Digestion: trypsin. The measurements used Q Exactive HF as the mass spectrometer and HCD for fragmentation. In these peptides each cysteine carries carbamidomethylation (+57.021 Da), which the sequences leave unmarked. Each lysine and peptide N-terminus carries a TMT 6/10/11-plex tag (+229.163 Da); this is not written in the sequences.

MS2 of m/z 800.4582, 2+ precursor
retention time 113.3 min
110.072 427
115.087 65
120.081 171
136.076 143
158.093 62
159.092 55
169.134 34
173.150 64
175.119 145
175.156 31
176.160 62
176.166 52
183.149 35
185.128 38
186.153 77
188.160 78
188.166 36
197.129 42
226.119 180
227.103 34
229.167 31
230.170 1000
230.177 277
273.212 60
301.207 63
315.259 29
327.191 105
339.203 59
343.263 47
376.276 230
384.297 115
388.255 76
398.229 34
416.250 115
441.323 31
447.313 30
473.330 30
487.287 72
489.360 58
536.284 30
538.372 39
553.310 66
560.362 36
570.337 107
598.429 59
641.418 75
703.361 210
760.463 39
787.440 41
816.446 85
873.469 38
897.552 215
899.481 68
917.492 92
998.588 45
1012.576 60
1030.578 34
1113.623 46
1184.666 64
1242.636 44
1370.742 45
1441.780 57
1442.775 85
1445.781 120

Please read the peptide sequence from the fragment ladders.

The precursor at m/z 800.4582 with charge 2+ has a neutral mass of 1598.902 Da.

From the C-terminus, the y series, with water plus one proton (19.018) as its origin:
y1 175.119: +156.101 = R
y 570.337: +395.218 = a gap that this step does not resolve
y 897.552: +327.215 = a gap that this step does not resolve
y 1012.576: +115.024 = D
y 1113.623: +101.047 = T
y 1184.666: +71.043 = A
Step from the last y ion to MH+: 415.24 = W with the terminal +229.16

b ladder, read from the N-terminal end, beginning with a proton (1.007):
b1 416.250: +415.243 = W with the terminal +229.16
b2 487.287: +71.037 = A
b4 703.361: +216.074 = a gap that fits D + T, or E + S (order open)
b5 816.446: +113.085 = L/I
b6 917.492: +101.046 = T
b7 1030.578: +113.086 = L/I

So far the sequence reads WATDLTL{395.218}R, with masses in place of the unread parts. Leu and Ile weigh the same, so both are written L.

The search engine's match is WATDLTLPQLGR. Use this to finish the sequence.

395.218 = PQLG (calculated 395.217)
Its calculated mass is 1598.898 Da, and the precursor gives 1598.902.

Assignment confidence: confident, 99%
Peak annotations: 158.093: y1-NH3 | 159.092: immonium W | 175.119: y1 | 230.170: tag ion | 339.203: internal LPQ | 388.255: a1 | 416.250: b1 | 487.287: b2 | 553.310: y5-NH3 | 570.337: y5 | 703.361: b4 | 816.446: b5 | 897.552: y8 | 899.481: b6-H2O | 917.492: b6 | 1012.576: y9 | 1030.578: b7 | 1113.623: y10 | 1184.666: y11